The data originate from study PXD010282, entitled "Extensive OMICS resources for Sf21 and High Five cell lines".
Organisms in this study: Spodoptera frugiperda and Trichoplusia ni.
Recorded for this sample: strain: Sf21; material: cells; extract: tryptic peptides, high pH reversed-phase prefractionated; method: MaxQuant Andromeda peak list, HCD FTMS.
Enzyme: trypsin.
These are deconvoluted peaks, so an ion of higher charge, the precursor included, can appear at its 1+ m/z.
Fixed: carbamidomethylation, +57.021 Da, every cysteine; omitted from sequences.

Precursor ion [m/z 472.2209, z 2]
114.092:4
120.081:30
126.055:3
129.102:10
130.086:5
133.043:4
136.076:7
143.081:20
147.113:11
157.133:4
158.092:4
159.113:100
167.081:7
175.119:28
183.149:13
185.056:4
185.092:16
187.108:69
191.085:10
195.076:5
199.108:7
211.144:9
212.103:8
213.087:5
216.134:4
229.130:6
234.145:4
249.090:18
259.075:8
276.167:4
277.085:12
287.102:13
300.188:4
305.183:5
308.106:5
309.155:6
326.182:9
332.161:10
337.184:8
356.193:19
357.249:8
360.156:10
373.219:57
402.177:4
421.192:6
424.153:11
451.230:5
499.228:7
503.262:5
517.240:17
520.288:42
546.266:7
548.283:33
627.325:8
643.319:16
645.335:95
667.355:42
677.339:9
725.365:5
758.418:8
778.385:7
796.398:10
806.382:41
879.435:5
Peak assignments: y1 +R 175.119 | y2 +T 276.167 | y3 +P 373.219 | y4 +F 520.288 | y5 +F 667.355 | y6 +E 796.398 | b2 +M[Oxidation]E 277.085 | b3 +F 424.153 | y1-NH3 158.092 | y3-NH3 356.193 | y4-NH3 503.262 | y6-H2O 778.385 | b2-CH4SO 213.087 | b2-H2O 259.075 | b3-CH4SO 360.156 | a2 249.090 | immonium F 120.081
Rank 1: M[Oxidation]EFFPTR
Chance of being right: 99%
Modifications: oxidation on M1 | Calculated mass: 942.4269 Da | Cleavages seen: 6 of 6 | Source protein: mRNA-capping enzyme (LOC118281851, A0A2H1VYM1) | Taxon: Spodoptera frugiperda